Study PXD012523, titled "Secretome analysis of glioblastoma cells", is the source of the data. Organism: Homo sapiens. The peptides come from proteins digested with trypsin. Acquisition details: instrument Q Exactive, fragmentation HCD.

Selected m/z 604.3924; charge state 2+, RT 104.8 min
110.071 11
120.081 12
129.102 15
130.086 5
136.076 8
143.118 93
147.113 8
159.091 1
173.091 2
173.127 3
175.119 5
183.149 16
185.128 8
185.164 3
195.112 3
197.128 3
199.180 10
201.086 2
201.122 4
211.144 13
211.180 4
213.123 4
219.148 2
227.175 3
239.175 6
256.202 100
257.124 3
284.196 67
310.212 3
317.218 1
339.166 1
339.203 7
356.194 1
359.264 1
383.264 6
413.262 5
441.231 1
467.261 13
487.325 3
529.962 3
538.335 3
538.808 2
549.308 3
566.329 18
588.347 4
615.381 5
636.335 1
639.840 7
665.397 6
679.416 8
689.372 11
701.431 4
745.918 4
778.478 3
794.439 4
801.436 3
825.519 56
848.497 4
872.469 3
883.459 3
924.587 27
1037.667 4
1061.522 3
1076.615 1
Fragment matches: 129.102: y1-H2O, 130.086: y1-NH3, 143.118: a1, 147.113: y1, 183.149: int. PI-CO, 197.128: int. VP, 211.144: int. PI, 256.202: a2, 257.124: int. QQ, 284.196: b2, 310.212: int. LVP, 339.203: int. PIQ, 356.194: int. QQV, 359.264: y3, 383.264: b3, 413.262: y7++, 467.261: int. PIQQ, 487.325: y4, 566.329: int. PIQQV, 615.381: y5, 679.416: int. PIQQVL, 825.519: y7, 924.587: y8, 1037.667: y9
Top candidate: [Carbamidomethyl]-ILVPIQQVLK (high)
PTMs: carbamidomethylation on the N-terminus
Formula: C57H102N14O14
Mass error: +0.2 ppm
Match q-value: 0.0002
Source protein: Heat shock 70 kDa protein 13 (HSPA13, P48723)
Residues: 381-390
Protein's organism: Homo sapiens
Precursor neutral mass: 1206.770 Da
Residues whose order the peaks leave open: P4-I5, V8-L9